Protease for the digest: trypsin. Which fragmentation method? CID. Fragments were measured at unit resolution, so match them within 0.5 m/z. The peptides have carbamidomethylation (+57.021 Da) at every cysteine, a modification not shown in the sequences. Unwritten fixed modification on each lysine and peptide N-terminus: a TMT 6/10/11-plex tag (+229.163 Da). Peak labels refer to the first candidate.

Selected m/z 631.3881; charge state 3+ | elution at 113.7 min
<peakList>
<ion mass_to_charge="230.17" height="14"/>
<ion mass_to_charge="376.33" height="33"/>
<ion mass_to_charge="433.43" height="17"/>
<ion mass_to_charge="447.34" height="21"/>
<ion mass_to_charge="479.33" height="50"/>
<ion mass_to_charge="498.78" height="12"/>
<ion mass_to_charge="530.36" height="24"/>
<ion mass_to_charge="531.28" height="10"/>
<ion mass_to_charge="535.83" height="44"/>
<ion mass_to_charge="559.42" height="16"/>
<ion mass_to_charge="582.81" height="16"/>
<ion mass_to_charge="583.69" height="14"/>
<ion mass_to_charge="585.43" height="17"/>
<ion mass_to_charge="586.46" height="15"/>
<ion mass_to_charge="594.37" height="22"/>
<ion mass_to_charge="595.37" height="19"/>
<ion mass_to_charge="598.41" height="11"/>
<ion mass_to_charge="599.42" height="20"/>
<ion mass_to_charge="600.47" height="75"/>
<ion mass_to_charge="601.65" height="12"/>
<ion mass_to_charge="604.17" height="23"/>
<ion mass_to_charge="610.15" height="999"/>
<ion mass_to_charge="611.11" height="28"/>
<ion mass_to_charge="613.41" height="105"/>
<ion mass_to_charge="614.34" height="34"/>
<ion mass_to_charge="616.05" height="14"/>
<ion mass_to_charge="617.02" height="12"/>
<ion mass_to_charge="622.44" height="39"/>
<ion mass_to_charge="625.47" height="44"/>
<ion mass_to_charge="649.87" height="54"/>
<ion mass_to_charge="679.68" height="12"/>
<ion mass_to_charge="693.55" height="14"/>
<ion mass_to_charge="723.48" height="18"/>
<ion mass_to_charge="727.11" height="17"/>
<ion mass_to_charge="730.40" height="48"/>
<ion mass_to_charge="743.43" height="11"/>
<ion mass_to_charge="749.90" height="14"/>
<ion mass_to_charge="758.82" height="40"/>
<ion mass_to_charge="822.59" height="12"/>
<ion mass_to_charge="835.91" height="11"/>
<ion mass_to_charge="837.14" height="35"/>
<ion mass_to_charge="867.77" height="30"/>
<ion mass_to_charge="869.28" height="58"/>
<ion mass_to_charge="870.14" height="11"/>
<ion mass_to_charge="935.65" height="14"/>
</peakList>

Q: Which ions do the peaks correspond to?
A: y1 376.33, y2 447.34, y3 594.37, b4^2 479.33, b5^2 535.83, b6^2 600.47, b7^2 649.87, b9^2 758.82, p-H2O^3 625.47

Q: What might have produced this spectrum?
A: LKQEIEVM[Oxidation]AK
ID confidence: 99%

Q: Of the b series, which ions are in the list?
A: b4, b5, b6, b7 and b9.

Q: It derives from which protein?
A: CAAX prenyl protease 1 homolog (Zmpste24, Q80W54), residues 234 to 243.